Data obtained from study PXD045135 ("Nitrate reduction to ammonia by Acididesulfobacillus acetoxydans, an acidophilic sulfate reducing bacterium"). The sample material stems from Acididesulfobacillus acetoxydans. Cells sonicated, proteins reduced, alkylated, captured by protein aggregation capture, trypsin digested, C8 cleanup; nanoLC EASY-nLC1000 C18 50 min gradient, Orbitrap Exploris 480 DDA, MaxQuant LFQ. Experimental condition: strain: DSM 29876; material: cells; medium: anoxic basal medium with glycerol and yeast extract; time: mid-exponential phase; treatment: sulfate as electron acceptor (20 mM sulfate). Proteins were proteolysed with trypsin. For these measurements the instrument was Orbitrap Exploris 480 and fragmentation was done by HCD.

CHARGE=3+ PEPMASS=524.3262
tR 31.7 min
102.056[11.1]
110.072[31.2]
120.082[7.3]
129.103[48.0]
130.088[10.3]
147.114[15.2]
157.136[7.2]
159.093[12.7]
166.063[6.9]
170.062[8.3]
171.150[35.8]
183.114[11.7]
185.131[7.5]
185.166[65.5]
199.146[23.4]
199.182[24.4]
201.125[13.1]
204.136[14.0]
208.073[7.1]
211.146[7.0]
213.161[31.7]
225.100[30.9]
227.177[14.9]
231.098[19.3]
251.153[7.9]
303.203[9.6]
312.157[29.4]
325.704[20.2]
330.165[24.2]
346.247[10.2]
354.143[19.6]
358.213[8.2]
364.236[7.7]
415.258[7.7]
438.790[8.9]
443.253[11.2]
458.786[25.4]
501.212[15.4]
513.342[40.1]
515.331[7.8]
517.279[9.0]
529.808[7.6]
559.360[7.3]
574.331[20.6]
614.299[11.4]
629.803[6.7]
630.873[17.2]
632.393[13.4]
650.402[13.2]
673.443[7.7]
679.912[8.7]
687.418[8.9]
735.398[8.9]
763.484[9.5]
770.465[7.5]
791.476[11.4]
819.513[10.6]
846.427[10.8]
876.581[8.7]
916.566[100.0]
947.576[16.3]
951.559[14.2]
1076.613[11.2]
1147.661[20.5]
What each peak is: 147.114 [y1 +K]; 346.247 [y3 +KA]; 559.360 [y5 +VN]; 819.513 [y7 +FL]; 916.566 [y8 +P]; 458.786 [y8(2+)]; 515.331 [y9(2+) +I]; 679.912 [y12(2+) +VTE]; 213.161 [b2 +IV]; 129.103 [y1-H2O]; 130.088 [y1-NH3]; 201.125 [y2-NH3]; 185.166 [a2]; 358.213 [int. IPF]; 443.253 [int. VTEI]; 102.056 [imm(E)]; 120.082 [imm(F)]
Likeliest peptide: IVVTEIPFLVNKAK, probability 0.99
PTMs: none | Intensity explained: 36% | Bond coverage: 7 of 13 | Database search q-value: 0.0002 | From protein: DNA gyrase subunit A (gyrA, A0A8S0Y1R4) | Protein positions: 261-274 | Taxon: Acididesulfobacillus acetoxydans | Stretches of unproven order: I1-V2, V3-E5, F8-L9, V10-N11, K12-A13